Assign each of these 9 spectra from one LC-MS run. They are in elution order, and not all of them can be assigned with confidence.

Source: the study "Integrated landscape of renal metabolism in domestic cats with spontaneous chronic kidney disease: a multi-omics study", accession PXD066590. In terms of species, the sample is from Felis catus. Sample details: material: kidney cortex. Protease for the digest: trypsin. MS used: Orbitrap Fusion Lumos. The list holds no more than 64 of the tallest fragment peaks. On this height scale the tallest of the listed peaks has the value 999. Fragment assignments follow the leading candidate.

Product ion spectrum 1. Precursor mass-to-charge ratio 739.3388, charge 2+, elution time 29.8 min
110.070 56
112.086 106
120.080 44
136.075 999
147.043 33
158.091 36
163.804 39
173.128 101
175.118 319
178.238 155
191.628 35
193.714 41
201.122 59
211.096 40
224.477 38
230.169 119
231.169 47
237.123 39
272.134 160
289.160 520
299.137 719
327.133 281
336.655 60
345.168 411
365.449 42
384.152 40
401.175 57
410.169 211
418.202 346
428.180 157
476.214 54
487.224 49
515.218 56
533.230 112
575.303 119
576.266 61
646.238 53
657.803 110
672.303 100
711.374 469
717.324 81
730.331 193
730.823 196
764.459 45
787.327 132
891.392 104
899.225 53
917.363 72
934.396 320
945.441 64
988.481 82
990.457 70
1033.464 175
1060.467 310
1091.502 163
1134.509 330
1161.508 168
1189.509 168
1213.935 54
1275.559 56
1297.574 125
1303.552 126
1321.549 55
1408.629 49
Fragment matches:
ion	m/z
y1 +R	175.118
y2 +N	289.160
y3 +E	418.202
y4 +D	533.230
y5²⁺ +R	345.168
y7²⁺ +FD	476.214
y10²⁺ +YTV	657.803
b2 +YY	327.133
b3 +T	428.180
b7	945.441
b8 +D	1060.467
b9 +E	1189.509
b10 +N	1303.552
y1-NH3	158.091
y2-NH3	272.134
y3-NH3	401.175
y4-H2O	515.218
y5-NH3	672.303
y5-NH3²⁺	336.655
y6-NH3	787.327
y7-NH3	934.396
y8-NH3	1033.464
y9-NH3	1134.509
y10-NH3	1297.574
b3-H2O	410.169
a2	299.137
a9	1161.508
a10	1275.559
precursor-H2O²⁺	730.331
precursor-NH3²⁺	730.823
internal TV-CO	173.128
internal TV	201.122
Imm-R-NH3	112.086
Imm-F	120.080
Imm-Y	136.075
Leading candidate: YYTVFDRDENR, probability 99%

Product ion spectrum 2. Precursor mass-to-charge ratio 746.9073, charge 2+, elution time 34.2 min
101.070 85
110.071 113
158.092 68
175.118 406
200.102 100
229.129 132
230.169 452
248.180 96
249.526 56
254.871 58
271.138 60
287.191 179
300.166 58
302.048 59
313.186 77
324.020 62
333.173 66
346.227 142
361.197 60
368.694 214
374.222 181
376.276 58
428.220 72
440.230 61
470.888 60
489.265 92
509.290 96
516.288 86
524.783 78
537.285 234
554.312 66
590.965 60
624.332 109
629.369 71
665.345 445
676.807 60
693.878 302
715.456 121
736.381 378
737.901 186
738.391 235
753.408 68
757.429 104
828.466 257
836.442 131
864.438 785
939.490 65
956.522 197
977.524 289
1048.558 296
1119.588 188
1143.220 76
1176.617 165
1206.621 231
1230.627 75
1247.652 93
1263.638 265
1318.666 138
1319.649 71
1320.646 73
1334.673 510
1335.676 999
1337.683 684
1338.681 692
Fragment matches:
ion	m/z
y1 +R	175.118
y5	516.288
y6 +I	629.369
y7 +Q	757.429
y8 +A	828.466
y9 +Q	956.522
y10 +Y	1119.588
y11 +S	1206.621
b1 +(tmt)-G	287.191
b2 +S	374.222
b3 +Y	537.285
b4 +Q	665.345
b5 +A	736.381
b6 +Q	864.438
b7 +I	977.524
b8 +A	1048.558
b9 +Q	1176.617
b10 +A	1247.652
y1-NH3	158.092
y2-NH3	229.129
y3-NH3	300.166
y4-NH3	428.220
y9-NH3	939.490
b10-NH3	1230.627
a2	346.227
a3	509.290
a6	836.442
precursor-H2O²⁺	737.901
precursor-NH3²⁺	738.391
internal QA	200.102
internal AQA	271.138
internal AQI	313.186
Imm-Q	101.070
tag ion	230.169
Leading candidate: (tmt)-GSYQAQIAQAAR, probability 99%

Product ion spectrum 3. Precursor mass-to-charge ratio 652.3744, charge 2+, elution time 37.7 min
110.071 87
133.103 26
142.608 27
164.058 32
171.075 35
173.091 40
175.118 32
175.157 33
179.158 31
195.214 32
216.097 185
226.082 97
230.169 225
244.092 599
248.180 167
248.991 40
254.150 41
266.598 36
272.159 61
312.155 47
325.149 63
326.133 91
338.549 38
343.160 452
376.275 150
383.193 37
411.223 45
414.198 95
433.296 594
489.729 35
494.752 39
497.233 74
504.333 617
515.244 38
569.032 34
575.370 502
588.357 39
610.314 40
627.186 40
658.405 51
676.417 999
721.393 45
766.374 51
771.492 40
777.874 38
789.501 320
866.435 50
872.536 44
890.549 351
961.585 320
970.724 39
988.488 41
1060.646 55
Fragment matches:
ion	m/z
y1 +K(tmt)	376.275
y2 +G	433.296
y3 +A	504.333
y4 +A	575.370
y5 +T	676.417
y6 +L	789.501
y7 +T	890.549
y8 +A	961.585
y9 +V	1060.646
b2 +NE	244.092
b3 +V	343.160
b4 +A	414.198
b5 +T	515.244
y5-H2O	658.405
y6-H2O	771.492
y7-H2O	872.536
b2-H2O	226.082
b3-H2O	325.149
b3-NH3	326.133
b5-H2O	497.233
b6-H2O	610.314
a2	216.097
internal AT	173.091
internal VAT-H2O	254.150
internal VAT	272.159
tag ion	230.169
Leading candidate: NEVATLTAAGK(tmt), probability 99%

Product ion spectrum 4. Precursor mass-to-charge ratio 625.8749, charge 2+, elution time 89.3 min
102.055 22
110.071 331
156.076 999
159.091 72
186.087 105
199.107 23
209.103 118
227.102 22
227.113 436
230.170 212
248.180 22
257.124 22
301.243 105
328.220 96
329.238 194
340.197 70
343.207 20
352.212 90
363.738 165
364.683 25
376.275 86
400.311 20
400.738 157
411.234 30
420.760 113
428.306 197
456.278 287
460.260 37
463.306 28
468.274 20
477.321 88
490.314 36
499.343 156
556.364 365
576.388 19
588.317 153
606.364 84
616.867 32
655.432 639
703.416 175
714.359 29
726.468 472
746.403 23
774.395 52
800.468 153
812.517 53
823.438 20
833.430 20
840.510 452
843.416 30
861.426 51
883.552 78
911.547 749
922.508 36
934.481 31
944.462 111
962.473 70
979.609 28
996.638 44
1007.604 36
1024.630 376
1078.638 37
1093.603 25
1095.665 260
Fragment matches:
ion	m/z
y1 +H	156.076
y2 +A	227.113
y3 +L	340.197
y4 +A	411.234
y9	823.438
y10 +V	922.508
b1 +(tmt)-V	329.238
b2 +V	428.306
b3 +A	499.343
b4 +G	556.364
b5 +V	655.432
b6 +A	726.468
b7 +N	840.510
b8 +A	911.547
b9 +L	1024.630
b10 +A	1095.665
y2-H2O	209.103
b9-NH3	1007.604
b10-NH3	1078.638
a1	301.243
a2	400.311
a7	812.517
a8	883.552
a9	996.638
precursor-H2O²⁺	616.867
internal AN	186.087
internal ANA	257.124
Imm-H	110.071
tag ion	230.170
Leading candidate: (tmt)-VVAGVANALAH, probability 99%

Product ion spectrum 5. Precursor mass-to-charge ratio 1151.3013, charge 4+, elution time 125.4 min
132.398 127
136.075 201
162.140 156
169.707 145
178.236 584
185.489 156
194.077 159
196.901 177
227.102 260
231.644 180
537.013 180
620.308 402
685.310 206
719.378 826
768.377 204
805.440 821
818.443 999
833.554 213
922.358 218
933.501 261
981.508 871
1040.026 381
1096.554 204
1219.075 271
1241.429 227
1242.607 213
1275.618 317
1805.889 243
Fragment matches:
ion	m/z
y5	805.440
y6 +Q	933.501
y7 +Y	1096.554
y18²⁺	1219.075
y19²⁺ +L	1275.618
b3 +(tmt)-MC(cam)V	620.308
b4 +V	719.378
b5 +V	818.443
b6 +Y	981.508
internal PE	227.102
Imm-Y	136.075
Leading candidate: (tmt)-MC(cam)VVVYPEVEGGSGTEELN(deam)EDTEEQRQPIYQPTAC(cam)K(tmt), probability 30%; (tmt)-MC(cam)VVVYPEVEGGSGTEELNEDTEEQ(deam)RQPIYQPTAC(cam)K(tmt), probability 25%; (tmt)-MC(cam)VVVYPEVEGGSGTEELNEDTEEQRQ(deam)PIYQPTAC(cam)K(tmt), probability 25%; (tmt)-MC(cam)VVVYPEVEGGSGTEELNEDTEEQRQPIYQPTAC(cam)K(tmt) at M+1, probability 10%

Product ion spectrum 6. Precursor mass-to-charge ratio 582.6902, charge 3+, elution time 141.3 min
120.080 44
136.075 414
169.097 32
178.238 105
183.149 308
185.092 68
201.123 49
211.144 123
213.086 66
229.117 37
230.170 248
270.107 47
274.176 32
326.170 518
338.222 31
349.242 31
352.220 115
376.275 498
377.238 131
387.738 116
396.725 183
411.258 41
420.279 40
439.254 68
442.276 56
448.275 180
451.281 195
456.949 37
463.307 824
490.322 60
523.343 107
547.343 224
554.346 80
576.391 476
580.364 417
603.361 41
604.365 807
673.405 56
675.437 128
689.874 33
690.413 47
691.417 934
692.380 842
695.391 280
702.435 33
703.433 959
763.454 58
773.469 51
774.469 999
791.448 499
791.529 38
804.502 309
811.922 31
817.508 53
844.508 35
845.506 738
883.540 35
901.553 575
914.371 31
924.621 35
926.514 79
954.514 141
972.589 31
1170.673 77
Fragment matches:
ion	m/z
y1 +K(tmt)	376.275
y2 +S	463.307
y3 +L	576.391
y4 +D	691.417
y5 +L	804.502
y6 +P	901.553
y6²⁺	451.281
y7 +A	972.589
b1 +(tmt)-F	377.238
b2 +A	448.275
b3 +V	547.343
b4 +G	604.365
b5 +V	703.433
b6 +A	774.469
b7 +A	845.506
b10 +PLD	1170.673
y4-H2O	673.405
y6-H2O	883.540
y6-H2O²⁺	442.276
a1	349.242
a2	420.279
a5	675.437
a7	817.508
internal AP	169.097
internal PL-CO	183.149
internal LS	201.123
internal PL	211.144
internal LD	229.117
internal PLD	326.170
internal PLDL	439.254
Imm-F	120.080
tag ion	230.170
Leading candidate: (tmt)-FAVGVAAPLDLSK(tmt), probability 99%

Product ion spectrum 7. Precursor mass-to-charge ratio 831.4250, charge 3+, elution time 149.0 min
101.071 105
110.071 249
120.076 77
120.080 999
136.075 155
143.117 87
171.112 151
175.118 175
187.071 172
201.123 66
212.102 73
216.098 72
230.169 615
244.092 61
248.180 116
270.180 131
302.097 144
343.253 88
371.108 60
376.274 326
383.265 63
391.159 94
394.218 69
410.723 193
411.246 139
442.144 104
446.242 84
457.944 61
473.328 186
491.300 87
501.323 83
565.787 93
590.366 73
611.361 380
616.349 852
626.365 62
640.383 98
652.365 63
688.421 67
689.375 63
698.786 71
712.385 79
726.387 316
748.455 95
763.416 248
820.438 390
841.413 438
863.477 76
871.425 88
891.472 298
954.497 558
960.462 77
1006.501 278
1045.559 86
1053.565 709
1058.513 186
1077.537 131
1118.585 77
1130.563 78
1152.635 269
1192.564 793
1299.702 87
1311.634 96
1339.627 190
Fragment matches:
ion	m/z
y1 +R	175.118
y3 +HV	411.246
y5 +SL	611.361
y6 +D	726.387
y7 +D	841.413
y8 +L	954.497
y9 +V	1053.565
y10 +V	1152.635
y11 +F	1299.702
b3 +(tmt)-GTL	501.323
b4 +D	616.349
b5 +F	763.416
b6 +G	820.438
b7 +A	891.472
b8 +D	1006.501
b9 +A	1077.537
b10 +D	1192.564
b11 +F	1339.627
y3-NH3	394.218
a3	473.328
a7	863.477
a11	1311.634
internal AD	187.071
internal SL	201.123
internal GAD	244.092
internal DAD	302.097
internal DFGA	391.159
Imm-H	110.071
Imm-F	120.080
tag ion	230.169
Leading candidate: (tmt)-GTLDFGADADFVVLDDSLHVR at M+1, probability 99%

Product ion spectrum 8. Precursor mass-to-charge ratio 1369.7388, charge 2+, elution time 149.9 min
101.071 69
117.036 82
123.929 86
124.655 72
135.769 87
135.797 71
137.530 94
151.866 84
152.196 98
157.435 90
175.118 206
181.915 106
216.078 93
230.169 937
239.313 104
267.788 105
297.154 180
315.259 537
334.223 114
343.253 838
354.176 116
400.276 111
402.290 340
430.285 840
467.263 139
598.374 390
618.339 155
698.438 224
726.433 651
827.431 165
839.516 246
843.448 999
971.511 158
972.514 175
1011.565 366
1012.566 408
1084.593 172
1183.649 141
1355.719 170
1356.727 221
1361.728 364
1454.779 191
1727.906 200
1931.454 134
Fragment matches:
ion	m/z
y1 +R	175.118
y6	618.339
y9 +PGA	843.448
y10 +Q	971.511
y11 +L	1084.593
y12 +V	1183.649
b1 +(tmt)-L	343.253
b2 +S	430.285
b4 +PA	598.374
b5 +Q	726.433
b6 +L	839.516
b8 +GD	1011.565
a1	315.259
a2	402.290
a5	698.438
internal PAQ	297.154
internal QPGA	354.176
internal PAQLG	467.263
Imm-Q	101.071
tag ion	230.169
y10 isotope	972.514
b8 isotope	1012.566
Leading candidate: (tmt)-LSPAQLGDIC(cam)VGNVLQPGAGAIMAR at M+1, probability 55%; (tmt)-LSPAQLGDIC(cam)VGN(deam)VLQPGAGAIMAR, probability 45%

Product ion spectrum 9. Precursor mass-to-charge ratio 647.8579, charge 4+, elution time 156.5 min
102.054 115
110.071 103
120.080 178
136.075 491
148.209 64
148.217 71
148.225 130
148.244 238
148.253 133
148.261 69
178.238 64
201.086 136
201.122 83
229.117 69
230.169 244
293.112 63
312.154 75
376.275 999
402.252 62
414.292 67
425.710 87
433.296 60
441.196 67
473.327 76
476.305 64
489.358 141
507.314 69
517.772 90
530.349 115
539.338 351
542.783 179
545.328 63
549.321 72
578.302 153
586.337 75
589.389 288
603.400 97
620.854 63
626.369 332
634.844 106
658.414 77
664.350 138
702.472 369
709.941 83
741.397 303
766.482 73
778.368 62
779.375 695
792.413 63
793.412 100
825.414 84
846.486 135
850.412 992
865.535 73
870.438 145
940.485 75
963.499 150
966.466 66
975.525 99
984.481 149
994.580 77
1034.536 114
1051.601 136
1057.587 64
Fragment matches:
ion	m/z
y1 +K(tmt)	376.275
y2 +I	489.358
y3 +N	603.400
y6 +GGE	846.486
y7 +E	975.525
b2 +(tmt)-VF	476.305
b3 +L	589.389
b4 +I	702.472
b5 +Y	865.535
b6 +E	994.580
b7 +G	1051.601
Imm-E	102.054
Imm-F	120.080
Imm-Y	136.075
tag ion	230.169
Leading candidate: (tmt)-VFLIYEGYEGLVEGGENIK(tmt) at M+1, probability 99%